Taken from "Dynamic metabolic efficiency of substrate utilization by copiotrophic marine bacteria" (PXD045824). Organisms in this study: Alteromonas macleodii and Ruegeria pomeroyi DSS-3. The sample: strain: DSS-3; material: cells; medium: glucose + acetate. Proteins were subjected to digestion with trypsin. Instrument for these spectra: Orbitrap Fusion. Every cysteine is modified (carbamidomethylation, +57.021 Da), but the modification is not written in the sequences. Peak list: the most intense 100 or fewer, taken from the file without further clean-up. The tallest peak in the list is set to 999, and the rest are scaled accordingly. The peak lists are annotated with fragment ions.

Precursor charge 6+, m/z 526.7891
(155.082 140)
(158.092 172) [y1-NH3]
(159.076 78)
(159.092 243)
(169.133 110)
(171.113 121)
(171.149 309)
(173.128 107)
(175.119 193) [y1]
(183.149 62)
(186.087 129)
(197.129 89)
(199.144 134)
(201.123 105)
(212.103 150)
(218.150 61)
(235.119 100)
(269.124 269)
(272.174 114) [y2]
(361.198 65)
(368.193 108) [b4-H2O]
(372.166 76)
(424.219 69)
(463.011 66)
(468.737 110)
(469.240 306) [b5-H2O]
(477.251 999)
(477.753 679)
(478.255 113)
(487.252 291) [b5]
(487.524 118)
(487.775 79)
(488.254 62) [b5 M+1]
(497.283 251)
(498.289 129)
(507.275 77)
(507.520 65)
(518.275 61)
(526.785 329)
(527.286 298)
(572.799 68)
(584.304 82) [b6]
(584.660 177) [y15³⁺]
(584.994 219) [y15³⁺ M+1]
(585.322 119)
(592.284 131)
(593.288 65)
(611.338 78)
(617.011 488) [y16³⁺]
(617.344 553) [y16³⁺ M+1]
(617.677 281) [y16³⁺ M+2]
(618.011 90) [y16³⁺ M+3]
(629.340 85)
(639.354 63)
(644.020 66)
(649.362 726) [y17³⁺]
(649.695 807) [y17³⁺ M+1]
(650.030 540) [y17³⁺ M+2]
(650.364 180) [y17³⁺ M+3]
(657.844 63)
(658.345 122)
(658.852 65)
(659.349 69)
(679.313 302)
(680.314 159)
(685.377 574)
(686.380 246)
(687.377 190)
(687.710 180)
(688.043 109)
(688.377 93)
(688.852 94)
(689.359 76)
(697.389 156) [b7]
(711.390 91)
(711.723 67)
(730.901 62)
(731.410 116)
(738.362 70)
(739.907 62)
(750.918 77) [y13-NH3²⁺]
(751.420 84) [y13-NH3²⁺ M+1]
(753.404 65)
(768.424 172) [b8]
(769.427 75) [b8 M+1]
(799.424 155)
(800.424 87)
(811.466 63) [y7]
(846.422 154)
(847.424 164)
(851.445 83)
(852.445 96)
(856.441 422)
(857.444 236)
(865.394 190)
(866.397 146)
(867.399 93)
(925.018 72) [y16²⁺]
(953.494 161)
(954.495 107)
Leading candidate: KGEATPIAVGTANPPPHPARPERPELLSPR
Est. probability: 0.99
Mods: none | Calculated mass: 3154.7000 Da | Mass error: -2.9 ppm | Explained intensity: 35% | Backbone bonds with an ion: 10 of 29 | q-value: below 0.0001 | Protein: Ferritin-like domain-containing protein (SPO2229, Q5LRA0) | Protein positions: 37-66 | Species: Ruegeria pomeroyi